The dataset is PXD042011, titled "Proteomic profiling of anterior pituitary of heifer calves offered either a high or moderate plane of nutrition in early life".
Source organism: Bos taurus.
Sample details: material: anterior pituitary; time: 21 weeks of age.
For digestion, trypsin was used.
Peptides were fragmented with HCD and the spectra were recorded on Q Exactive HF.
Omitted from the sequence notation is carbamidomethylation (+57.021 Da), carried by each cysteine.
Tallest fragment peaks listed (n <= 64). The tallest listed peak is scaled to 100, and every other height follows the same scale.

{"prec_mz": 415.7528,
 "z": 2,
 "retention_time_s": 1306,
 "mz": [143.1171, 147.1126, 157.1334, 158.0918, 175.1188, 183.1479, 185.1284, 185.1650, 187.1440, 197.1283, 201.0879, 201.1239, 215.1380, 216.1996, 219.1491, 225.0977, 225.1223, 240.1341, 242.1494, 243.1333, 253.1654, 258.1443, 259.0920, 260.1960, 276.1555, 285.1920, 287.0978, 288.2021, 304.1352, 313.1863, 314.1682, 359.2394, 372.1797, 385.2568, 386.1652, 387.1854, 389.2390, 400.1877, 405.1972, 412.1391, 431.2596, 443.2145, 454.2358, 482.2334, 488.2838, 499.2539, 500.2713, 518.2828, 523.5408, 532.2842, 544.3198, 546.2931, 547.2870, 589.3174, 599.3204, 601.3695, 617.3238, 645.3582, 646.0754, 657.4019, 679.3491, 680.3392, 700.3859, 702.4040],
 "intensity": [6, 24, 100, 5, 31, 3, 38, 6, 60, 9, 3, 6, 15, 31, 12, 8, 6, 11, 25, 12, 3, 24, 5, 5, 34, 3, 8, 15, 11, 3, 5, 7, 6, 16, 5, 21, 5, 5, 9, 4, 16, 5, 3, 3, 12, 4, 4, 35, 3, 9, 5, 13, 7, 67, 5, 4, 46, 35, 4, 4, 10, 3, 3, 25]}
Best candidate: KIIAEEK, possible
Neutral mass: 829.491 Da
Identified fragments: y5 (589.3174); y2 (276.1555); y6 (702.4040); y1 (147.1126); y2-H2O (258.1443); y3-H2O (387.1854); y3 (405.1972); int(IAE) (314.1682); int(IAEE) (443.2145)